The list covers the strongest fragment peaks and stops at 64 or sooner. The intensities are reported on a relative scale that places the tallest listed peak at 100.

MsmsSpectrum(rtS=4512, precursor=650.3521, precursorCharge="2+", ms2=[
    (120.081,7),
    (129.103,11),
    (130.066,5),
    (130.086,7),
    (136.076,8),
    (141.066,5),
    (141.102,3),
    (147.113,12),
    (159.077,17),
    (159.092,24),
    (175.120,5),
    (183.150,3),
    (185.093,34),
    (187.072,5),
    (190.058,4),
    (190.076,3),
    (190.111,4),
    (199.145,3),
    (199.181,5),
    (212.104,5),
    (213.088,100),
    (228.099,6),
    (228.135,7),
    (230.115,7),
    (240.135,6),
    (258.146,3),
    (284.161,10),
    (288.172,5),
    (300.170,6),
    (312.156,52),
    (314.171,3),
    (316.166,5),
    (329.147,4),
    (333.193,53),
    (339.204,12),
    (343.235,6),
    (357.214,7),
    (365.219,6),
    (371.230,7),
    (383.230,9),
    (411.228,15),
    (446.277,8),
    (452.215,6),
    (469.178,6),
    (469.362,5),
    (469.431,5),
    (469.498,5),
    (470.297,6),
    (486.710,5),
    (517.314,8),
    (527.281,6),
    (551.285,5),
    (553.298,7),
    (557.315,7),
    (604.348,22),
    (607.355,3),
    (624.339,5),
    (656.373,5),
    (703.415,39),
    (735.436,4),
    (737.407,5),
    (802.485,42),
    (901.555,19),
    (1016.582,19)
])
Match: DAPDVVVSAIWK [99%]
Mods: none; Calculated monoisotopic mass: 1298.6871 Da; Protein's organism: Homo sapiens
Identified fragments: y2 (333.19) | int(PDV) (312.16) | y7 (802.49) | y6 (703.42) | immonium W (159.09) | y5 (604.35) | y9 (1016.58) | y8 (901.56) | a2 (159.08) | int(PDVV) (411.23) | y1 (147.11) | y1-H2O (129.10) | y3 (446.28) | y4 (517.31) | int(VSAI) (371.23) | y1-NH3 (130.09) | int(VVSA) (357.21) | y10 2+ (557.32) | int(VSA-H2O) (240.14) | b2 (187.07) | y2-NH3 (316.17) | int(VSA) (258.15) | int(DVV) (314.17)

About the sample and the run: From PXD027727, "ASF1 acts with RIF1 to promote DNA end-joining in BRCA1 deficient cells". Organism(s): Homo sapiens. The sample: strain: HEK293T; material: cells; genotype: SFB tag knock-in at endogenous RIF1 N-terminus; treatment: bait: SFB-RIF1; extract: chromatin fraction, tandem affinity purification. Protease: trypsin. Which instrument and fragmentation? Q Exactive HF and HCD.